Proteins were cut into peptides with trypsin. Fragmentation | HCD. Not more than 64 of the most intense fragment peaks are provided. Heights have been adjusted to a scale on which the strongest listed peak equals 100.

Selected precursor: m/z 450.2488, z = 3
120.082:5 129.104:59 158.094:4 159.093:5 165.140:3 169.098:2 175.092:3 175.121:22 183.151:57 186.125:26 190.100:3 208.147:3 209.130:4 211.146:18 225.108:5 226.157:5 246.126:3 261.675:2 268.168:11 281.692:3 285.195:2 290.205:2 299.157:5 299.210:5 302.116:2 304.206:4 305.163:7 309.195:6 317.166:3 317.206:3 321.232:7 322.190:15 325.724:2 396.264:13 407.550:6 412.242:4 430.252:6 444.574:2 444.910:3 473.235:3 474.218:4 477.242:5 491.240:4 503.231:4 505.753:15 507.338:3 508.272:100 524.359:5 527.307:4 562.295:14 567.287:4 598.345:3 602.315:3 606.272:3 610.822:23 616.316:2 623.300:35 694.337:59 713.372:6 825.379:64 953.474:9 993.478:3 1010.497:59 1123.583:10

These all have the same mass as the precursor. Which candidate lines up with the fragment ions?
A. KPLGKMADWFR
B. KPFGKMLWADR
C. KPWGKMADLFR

A fits best. b and y ions matched to peaks: 16 for A, 6 for B and 7 for C.

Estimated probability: 99%
Annotation:
120.082,imm F
158.094,y1-17
159.093,imm W
175.121,y1
183.151,int PL-28
186.125,int GK
208.147,b2-18
209.130,b2-17
211.146,int PL
226.157,b2
246.126,y3-17(2+)
268.168,int PLG
299.210,int LGK
302.116,int DW
305.163,y2-17
317.166,int GKM
321.232,b3-18
322.190,y2
396.264,b4
407.550,y10(3+)
430.252,int LGKM
444.574,precursor-17(3+)
444.910,precursor-17(3+) M+1
477.242,y7(2+)
491.240,y3-17
505.753,y8(2+)
507.338,b5-17
508.272,y3
524.359,b5
527.307,int PLGKM
562.295,y9(2+)
598.345,int PLGKMA
606.272,y4-17
610.822,y10(2+)
623.300,y4
694.337,y5
825.379,y6
953.474,y7
993.478,y8-17
1010.497,y8
1123.583,y9